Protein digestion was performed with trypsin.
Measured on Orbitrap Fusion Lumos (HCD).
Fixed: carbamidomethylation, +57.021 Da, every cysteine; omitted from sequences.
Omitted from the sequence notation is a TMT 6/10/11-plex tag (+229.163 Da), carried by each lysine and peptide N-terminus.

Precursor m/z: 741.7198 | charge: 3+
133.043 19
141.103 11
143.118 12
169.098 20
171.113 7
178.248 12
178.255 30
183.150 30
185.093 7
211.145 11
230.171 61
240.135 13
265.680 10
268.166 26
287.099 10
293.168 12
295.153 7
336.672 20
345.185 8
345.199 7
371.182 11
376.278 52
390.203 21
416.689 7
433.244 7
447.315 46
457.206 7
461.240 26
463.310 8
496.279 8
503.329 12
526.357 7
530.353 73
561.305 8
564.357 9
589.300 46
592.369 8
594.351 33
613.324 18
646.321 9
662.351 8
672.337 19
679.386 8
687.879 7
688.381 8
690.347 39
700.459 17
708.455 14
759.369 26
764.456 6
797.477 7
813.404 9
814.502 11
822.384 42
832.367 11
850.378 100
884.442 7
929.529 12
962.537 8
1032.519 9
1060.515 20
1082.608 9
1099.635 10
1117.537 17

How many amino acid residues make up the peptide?
It contains 16 residues.

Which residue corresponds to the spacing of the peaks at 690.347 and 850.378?
Peak-to-peak difference 160.031; matches cysteine (C) with carbamidomethylation, residue mass 160.031.

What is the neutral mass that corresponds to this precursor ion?
A neutral mass of 2222.138 Da follows from (m/z − 1.00728) × 3.

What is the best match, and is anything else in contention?
CAQTCPLGLDNGIM[+15.9949]AK
How sure: confident, 99%

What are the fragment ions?
y1 376.278
y2 447.315
y3 594.351
y5 764.456
b1 390.203
b2 461.240
b3 589.300
b4 690.347
b5 850.378
b7 1060.515
b8 1117.537
y3-CH4SO 530.353
y5-CH4SO 700.459
y6-CH4SO 814.502
y7-CH4SO 929.529
y9-CH4SO 1099.635
b4-H2O 672.337
b5-H2O 832.367
a2 433.244
a3 561.305
a4 662.351
a5 822.384
a7 1032.519
int PLG 268.166
int DNG 287.099
int PLGLD 496.279
imm(C(cam)) 133.043
whole tag 230.171

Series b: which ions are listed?
b1, b2, b3, b4, b5, b7 and b8.